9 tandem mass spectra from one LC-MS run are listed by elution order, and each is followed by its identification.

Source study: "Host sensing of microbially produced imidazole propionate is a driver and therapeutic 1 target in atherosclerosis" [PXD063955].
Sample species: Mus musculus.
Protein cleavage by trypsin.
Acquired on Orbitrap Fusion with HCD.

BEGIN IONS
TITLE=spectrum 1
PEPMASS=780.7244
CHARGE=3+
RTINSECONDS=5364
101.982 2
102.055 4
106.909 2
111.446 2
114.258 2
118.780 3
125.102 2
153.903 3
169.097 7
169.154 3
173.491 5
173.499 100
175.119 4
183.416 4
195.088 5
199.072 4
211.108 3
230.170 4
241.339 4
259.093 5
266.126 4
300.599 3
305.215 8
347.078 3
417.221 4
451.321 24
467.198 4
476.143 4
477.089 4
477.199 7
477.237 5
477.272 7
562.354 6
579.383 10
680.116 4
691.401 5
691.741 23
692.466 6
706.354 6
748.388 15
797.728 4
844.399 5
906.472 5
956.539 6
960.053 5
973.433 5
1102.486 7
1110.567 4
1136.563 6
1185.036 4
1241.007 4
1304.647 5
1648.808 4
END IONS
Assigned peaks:
451.321,y(1)
579.383,y(2)
305.215,intact tag
1102.486,b(11)
692.466,y(3)
562.354,y(2)-NH3
195.088,b(2)
973.433,b(10)
844.399,b(9)
266.126,b(3)
102.055,imm E
Peptide call: GHAYSVTGAEEVESSGSLQK(tmtpro)
Confidence in the match: probable, 90%
PTMs: a TMTpro tag on K20 | Cleavages seen: 8 of 19 | Order not fixed by the main ion series: G1-H2, Y4-A9, V12-S17

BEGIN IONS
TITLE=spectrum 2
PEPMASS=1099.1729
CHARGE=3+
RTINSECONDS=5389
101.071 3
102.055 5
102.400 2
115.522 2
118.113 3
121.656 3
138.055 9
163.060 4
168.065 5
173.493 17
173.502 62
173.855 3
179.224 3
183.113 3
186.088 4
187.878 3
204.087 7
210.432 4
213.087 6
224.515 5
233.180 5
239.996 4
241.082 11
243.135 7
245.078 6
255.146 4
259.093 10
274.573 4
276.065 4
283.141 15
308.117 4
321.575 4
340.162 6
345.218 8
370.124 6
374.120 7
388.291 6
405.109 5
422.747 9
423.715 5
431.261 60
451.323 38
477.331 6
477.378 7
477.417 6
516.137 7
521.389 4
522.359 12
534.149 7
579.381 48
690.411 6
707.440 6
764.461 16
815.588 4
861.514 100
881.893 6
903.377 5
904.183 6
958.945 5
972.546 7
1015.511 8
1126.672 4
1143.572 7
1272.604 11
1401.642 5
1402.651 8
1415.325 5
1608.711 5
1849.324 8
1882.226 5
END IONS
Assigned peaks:
861.514,y(6)
431.261,y(6) 2+
579.381,y(3)
451.323,y(1)
764.461,y(5)
283.141,int(PGQ)
522.359,y(2)
1272.604,b(11)
241.082,int(EE-H2O)
259.093,int(EE)
422.747,y(6)-NH3 2+
1015.511,b(9)
1402.651,b(12) M+1
243.135,int(EL)
972.546,y(7)-H2O
374.120,int(DEE)
1143.572,b(10)
534.149,int(EEC(cam)D)
340.162,int(PGQG)
690.411,y(4)-NH3
707.440,y(4)
245.078,int(DE)
102.055,imm E
405.109,int(EC(cam)D)
903.377,b(15) 2+
1401.642,b(12)
276.065,int(C(cam)D)
186.088,int(GQ)
183.113,b(2)-H2O
101.071,imm Q
Peptide call: VTEGTIREEQEEC(cam)DEELEEEPGQGAK(tmtpro)
Confidence in the match: probable, 90%
PTMs: carbamidomethylation on C13 and a TMTpro tag on K26 | Cleavages seen: 11 of 25 | Taxon: Mus musculus | Order not fixed by the main ion series: V1-E9, C13-E15, E16-E20

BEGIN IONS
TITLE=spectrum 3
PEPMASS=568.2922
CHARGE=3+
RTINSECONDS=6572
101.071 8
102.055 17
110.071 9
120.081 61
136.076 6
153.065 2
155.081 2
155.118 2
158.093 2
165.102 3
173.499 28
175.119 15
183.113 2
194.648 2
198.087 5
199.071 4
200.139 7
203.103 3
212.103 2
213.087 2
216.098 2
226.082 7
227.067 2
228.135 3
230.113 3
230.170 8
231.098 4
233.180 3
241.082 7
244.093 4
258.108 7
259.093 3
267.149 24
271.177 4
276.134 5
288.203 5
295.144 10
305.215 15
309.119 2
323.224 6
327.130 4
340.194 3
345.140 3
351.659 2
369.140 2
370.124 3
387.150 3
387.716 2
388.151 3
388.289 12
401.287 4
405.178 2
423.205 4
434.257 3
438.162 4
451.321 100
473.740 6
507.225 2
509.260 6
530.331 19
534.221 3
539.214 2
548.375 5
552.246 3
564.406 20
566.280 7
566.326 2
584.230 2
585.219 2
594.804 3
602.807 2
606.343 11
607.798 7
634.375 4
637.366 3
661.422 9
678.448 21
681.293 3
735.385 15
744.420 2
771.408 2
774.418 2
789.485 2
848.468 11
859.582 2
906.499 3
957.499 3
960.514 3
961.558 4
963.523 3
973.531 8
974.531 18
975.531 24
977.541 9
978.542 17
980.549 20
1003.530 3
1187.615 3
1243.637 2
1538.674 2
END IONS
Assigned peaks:
451.321,y(1)
120.081,imm F
267.149,a(2)
678.448,y(3)
564.406,y(2)
102.055,imm E
305.215,intact tag
295.144,b(2)
661.422,y(3)-NH3
101.071,imm Q
327.130,int(ENT-H2O)
423.205,b(3)
681.293,b(5)
345.140,int(ENT)
552.246,b(4)
534.221,int(FQEE)
387.150,int(QEE)
789.485,y(4)-H2O
369.140,int(QEE-H2O)
405.178,int(FQE)
Peptide call: FFQEENTENLK(tmtpro)
Confidence in the match: confident, 99%
PTMs: a TMTpro tag on K11 | Cleavages seen: 7 of 10 | Taxon: Mus musculus | Order not fixed by the main ion series: N6-E8

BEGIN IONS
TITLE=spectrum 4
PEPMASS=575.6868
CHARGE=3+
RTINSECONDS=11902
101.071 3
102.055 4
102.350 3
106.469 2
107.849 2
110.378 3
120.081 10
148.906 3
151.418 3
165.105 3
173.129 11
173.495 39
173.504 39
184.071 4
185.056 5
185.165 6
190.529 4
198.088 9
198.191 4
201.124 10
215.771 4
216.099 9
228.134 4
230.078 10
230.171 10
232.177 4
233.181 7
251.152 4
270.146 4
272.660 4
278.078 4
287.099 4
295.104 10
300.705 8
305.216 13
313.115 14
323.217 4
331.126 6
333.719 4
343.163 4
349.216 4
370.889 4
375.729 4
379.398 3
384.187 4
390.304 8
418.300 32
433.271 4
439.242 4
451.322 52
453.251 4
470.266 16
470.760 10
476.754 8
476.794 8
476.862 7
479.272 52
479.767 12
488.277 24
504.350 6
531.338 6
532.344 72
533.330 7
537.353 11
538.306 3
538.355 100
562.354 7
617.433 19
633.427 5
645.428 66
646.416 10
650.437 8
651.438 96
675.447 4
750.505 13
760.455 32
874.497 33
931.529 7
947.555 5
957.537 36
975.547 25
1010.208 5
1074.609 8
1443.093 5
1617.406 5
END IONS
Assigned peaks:
538.355,y(2)
651.438,y(3)
532.344,b(2)
645.428,b(3)
451.322,y(1)
957.537,b(6)-H2O
874.497,b(5)
760.455,b(4)
418.300,b(1)
975.547,b(6)
617.433,a(3)
313.115,int(N(deam)NT-H2O)
750.505,y(4)
305.216,intact tag
173.129,int(TV-CO)
201.124,int(TV)
230.078,int(N(deam)N)
216.099,int(NT)
198.088,int(NT-H2O)
1074.609,b(7)
390.304,a(1)
504.350,a(2)
331.126,int(N(deam)NT)
947.555,a(6)
633.427,y(3)-H2O
228.134,int(NL)
343.163,int(NLN(deam))
Peptide call: (tmtpro)-LNLN(deam)NTVLSK(tmtpro)
Confidence in the match: confident, 98%
PTMs: a TMTpro tag on the N-terminus, deamidation on N4 and a TMTpro tag on K10 | Cleavages seen: 9 of 9 | Taxon: Mus musculus | Order not fixed by the main ion series: none

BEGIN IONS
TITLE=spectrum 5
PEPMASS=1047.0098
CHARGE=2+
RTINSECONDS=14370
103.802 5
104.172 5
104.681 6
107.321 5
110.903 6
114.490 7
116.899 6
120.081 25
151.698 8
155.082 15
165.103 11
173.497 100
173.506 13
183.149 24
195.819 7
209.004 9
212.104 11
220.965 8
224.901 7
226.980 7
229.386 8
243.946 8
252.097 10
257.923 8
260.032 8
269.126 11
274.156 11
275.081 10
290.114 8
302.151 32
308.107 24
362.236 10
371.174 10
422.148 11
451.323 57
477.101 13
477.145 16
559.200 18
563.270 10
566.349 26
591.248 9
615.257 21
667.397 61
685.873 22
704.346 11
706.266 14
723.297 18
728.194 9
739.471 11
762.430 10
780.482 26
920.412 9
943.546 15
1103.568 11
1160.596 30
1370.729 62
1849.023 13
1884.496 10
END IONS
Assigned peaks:
1370.729,y(9)
667.397,y(3)
451.323,y(1)
302.151,int(PGF)
1160.596,y(7)
566.349,y(2)
780.482,y(4)
120.081,imm F
308.107,b(2)
685.873,y(9) 2+
723.297,b(6)
559.200,b(5)-NH3
155.082,int(PG)
943.546,y(5)
706.266,b(6)-NH3
422.148,b(3)
704.346,int(PIGC(cam)YI)
212.104,int(NP)
269.126,int(NPG)
1103.568,y(6)
275.081,int(C(cam)N)
Peptide call: FC(cam)NPGFPIGC(cam)YITDK(tmtpro)
Confidence in the match: confident, 99%
PTMs: carbamidomethylation on C2, carbamidomethylation on C10 and a TMTpro tag on K15 | Cleavages seen: 10 of 14 | Taxon: Mus musculus | Order not fixed by the main ion series: F1-C2, P4-F6, P7-I8

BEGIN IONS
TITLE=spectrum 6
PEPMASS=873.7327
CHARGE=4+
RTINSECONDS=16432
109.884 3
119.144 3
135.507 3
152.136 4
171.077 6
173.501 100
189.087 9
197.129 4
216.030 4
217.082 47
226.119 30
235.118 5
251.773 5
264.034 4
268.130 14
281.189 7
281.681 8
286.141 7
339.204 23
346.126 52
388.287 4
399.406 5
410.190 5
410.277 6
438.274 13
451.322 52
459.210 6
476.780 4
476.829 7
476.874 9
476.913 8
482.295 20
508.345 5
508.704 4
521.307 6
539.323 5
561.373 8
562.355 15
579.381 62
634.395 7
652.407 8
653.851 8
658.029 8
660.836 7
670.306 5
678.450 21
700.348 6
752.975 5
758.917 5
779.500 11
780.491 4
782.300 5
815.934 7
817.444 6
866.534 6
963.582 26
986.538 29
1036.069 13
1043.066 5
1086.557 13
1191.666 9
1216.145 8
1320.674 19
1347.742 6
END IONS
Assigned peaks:
579.381,y(2)
346.126,b(3)
451.322,y(1)
217.082,b(2)
226.119,int(PQ)
963.582,y(6)
339.204,int(LPQ)
678.450,y(3)
482.295,y(6) 2+
562.355,y(2)-NH3
268.130,int(PST-H2O)
438.274,int(PQLV)
779.500,y(4)
189.087,a(2)
1191.666,y(19) 2+
652.407,int(PQLVTL)
281.681,y(2)-NH3 2+
561.373,y(2)-H2O
286.141,int(PST)
866.534,y(5)
459.210,b(4)
539.323,int(PQLVT)
235.118,int(PH)
197.129,int(VP)
Peptide call: TDELPQLVTLPHPNLHGPEILDVPSTVQK(tmtpro)
Confidence in the match: probable, 90%
PTMs: a TMTpro tag on K29 | Cleavages seen: 10 of 28 | Taxon: Mus musculus | Order not fixed by the main ion series: T1-D2, P5-L10, P11-V23

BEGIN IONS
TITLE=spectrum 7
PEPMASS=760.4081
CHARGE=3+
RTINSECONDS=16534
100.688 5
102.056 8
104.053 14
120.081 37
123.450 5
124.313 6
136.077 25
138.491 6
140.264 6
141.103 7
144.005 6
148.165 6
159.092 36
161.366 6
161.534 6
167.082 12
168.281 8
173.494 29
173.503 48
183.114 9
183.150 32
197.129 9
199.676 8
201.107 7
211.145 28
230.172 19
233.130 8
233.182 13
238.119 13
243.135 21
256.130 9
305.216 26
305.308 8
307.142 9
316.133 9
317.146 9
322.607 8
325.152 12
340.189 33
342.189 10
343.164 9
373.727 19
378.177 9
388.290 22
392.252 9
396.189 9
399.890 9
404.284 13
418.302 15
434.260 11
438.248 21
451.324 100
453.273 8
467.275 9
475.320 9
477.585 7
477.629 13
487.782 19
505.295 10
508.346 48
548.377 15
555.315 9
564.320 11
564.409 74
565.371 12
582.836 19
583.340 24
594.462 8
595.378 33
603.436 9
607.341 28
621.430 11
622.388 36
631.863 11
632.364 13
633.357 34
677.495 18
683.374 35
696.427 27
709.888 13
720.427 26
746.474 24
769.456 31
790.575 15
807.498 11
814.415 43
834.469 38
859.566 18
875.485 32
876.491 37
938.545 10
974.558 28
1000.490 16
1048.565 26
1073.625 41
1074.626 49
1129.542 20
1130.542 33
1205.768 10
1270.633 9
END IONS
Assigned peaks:
451.324,y(1)
508.346,y(2)
814.415,b(4)
159.092,imm W
683.374,b(3)
595.378,y(3)
340.189,int(EPL)
1130.542,b(6) M+1
696.427,y(4)
305.216,intact tag
136.077,imm Y
1129.542,b(6)
1000.490,b(5)
104.053,imm M
555.315,b(2)
392.252,b(1)
102.056,imm E
453.273,int(PLEL)
Peptide call: (tmtpro)-SYQMWEPLELTSGK(tmtpro) selected as M+2
Confidence in the match: confident, 99%
PTMs: a TMTpro tag on the N-terminus and a TMTpro tag on K14 | Cleavages seen: 10 of 13 | Order not fixed by the main ion series: P7-L10

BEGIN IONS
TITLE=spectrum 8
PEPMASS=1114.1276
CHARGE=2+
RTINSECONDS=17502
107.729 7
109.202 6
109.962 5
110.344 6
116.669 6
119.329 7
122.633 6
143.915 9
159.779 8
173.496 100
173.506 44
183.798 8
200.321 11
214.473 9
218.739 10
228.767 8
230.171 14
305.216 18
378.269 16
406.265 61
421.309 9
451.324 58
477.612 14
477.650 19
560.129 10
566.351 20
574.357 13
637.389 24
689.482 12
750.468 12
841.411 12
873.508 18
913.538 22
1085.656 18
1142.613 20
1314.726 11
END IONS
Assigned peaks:
406.265,b(1)
451.324,y(1)
637.389,y(3)
913.538,y(5)
566.351,y(2)
1142.613,y(7)
1085.656,b(8)
305.216,intact tag
873.508,b(6)
378.269,a(1)
574.357,b(3)
750.468,y(4)
1314.726,b(10)
Peptide call: (tmtpro)-TPAGLQ(deam)VLNDYLADK(tmtpro)
Confidence in the match: probable, 95%
PTMs: a TMTpro tag on the N-terminus, deamidation on Q6 and a TMTpro tag on K15 | Cleavages seen: 9 of 14 | Order not fixed by the main ion series: P2-A3, G4-Q6, V7-L8, N9-D10

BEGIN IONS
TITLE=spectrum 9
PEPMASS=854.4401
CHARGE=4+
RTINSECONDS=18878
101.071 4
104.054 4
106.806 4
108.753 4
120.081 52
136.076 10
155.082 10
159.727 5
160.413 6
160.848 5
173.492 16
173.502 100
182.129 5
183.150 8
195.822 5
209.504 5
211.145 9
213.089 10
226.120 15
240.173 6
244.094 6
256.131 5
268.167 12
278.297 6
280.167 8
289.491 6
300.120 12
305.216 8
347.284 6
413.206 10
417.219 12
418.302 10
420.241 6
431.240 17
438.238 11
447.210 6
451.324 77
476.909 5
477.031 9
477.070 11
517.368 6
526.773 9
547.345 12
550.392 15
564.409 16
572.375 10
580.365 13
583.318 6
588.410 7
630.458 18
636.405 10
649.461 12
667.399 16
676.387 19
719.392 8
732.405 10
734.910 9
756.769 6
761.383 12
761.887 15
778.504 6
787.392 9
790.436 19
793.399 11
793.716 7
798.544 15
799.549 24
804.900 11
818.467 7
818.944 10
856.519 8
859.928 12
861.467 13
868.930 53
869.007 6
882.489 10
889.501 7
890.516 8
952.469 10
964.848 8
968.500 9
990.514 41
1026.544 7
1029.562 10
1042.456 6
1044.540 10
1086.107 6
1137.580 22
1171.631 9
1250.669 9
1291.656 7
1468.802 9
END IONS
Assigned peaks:
451.324,y(1)
120.081,imm F
990.514,b(6)
1137.580,b(7)
676.387,b(3)
790.436,b(4)
667.399,y(3)
580.365,y(2)
861.467,b(5)
300.120,int(PDS)
547.345,b(2)
818.944,y(13) 2+
1029.562,y(6)
882.489,y(5)
968.500,y(16) 2+
1468.802,y(11)
1171.631,y(8)
1250.669,b(8)
734.910,y(11) 2+
305.216,intact tag
256.131,int(SPA)
104.054,imm M
101.071,imm Q
Peptide call: (tmtpro)-ELENAEFIPMPDSPAPLSAAFSQSEK(tmtpro) selected as M+1
Confidence in the match: confident, 99%
PTMs: a TMTpro tag on the N-terminus and a TMTpro tag on K26 | Cleavages seen: 16 of 25 | Taxon: Mus musculus | Order not fixed by the main ion series: E1-L2, P9-M10, P11-S13, P14-A15, P16-S18, S22-Q23